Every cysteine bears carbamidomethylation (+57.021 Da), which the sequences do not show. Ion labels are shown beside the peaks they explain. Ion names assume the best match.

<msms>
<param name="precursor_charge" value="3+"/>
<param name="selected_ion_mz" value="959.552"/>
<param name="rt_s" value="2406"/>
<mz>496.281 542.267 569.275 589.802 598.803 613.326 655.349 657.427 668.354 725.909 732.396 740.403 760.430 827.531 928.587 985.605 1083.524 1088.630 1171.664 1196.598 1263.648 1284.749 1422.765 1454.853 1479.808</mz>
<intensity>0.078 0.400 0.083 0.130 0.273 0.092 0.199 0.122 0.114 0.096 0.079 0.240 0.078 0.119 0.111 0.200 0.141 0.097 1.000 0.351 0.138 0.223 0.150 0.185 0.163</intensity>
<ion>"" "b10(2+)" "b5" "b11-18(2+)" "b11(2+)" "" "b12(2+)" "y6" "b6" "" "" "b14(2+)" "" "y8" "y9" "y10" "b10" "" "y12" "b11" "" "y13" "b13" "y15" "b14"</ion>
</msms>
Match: LGHNFVGTEQILLGLIGEGTGIAAK(+27.99)VLK (confidence 0.40)
Measured neutral mass: 2875.634 Da

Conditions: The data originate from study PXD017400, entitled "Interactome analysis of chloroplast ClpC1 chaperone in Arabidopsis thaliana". This one is from Arabidopsis thaliana. Conditions of this sample: material: rosette leaf, StrepTactin affinity eluate. For digestion, trypsin was used. The spectra were recorded on Q Exactive.